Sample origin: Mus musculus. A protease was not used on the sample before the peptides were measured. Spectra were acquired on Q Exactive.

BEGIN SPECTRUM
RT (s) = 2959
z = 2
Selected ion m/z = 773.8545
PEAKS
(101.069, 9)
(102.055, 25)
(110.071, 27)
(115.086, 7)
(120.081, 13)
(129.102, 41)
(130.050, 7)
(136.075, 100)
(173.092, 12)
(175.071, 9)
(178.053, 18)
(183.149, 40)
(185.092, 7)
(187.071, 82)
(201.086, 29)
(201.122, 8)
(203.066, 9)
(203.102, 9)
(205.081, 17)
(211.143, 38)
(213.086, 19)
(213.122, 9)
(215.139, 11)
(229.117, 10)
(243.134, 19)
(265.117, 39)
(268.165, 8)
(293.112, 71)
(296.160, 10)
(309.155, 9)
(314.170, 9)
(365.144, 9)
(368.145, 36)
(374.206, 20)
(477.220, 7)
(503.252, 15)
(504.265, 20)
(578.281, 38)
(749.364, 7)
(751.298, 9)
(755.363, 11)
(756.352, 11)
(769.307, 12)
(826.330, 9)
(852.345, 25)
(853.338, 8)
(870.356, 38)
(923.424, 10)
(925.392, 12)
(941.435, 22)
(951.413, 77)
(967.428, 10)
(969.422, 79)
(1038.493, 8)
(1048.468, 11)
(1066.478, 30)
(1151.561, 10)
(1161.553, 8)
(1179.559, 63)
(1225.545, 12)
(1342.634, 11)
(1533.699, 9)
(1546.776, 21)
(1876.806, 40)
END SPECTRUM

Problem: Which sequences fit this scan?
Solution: DSGDGVTHTVPIYEG [0.99]

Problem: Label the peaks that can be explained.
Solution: 205.081 y2; 368.145 y3; 578.281 y5; 203.066 b2; 769.307 b8; 870.356 b9; 969.422 b10; 1066.478 b11; 1179.559 b12; 1342.634 b13; 187.071 y2-18; 751.298 b8-18; 852.345 b9-18; 951.413 b10-18; 1048.468 b11-18; 1161.553 b12-18; 175.071 a2; 941.435 a10; 1151.561 a12; 183.149 int(PI-28); 201.122 int(VT); 211.143 int(PI); 265.117 int(YE-28); 293.112 int(YE); 374.206 int(PIY); 503.252 int(PIYE); 102.055 Imm-E; 110.071 Imm-H; 136.075 Imm-Y